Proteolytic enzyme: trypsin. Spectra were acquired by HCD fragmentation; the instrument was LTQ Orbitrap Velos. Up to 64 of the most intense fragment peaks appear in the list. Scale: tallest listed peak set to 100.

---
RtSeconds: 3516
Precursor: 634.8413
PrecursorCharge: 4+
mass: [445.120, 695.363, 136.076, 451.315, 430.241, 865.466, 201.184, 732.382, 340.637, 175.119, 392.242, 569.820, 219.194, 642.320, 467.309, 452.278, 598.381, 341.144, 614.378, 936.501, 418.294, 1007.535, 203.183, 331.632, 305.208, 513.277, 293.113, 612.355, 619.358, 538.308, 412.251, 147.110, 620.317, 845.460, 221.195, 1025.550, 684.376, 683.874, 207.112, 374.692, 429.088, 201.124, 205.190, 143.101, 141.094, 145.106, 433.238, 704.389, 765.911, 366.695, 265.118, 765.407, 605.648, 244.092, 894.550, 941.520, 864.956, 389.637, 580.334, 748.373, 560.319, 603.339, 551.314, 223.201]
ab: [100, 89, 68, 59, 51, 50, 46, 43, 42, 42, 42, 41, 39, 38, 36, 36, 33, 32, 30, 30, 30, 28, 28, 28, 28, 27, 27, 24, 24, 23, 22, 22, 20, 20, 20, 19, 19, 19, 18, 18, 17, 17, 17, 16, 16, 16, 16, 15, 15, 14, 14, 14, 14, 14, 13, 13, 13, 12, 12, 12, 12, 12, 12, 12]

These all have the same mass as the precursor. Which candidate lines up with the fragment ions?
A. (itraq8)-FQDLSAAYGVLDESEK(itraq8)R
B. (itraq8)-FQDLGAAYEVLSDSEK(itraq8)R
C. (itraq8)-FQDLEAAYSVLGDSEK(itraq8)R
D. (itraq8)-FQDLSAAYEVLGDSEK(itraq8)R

Choice B, (itraq8)-FQDLGAAYEVLSDSEK(itraq8)R. Ion types: b and y; matched: 6 for A, 15 for B, 6 for C and 6 for D.

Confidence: confident, 99%
Matched peaks:
mz,ion
695.363,b3
136.076,imm(Y)
865.466,b5
175.119,y1
569.820,y7^2
452.278,b1
936.501,b6
1007.535,b7
305.208,intact tag
513.277,y6^2
619.358,y8^2
412.251,y4^2
1025.550,y6
684.376,y9^2 M+1
683.874,y9^2
765.911,y10^2 M+1
765.407,y10^2
864.956,y13^2
580.334,b2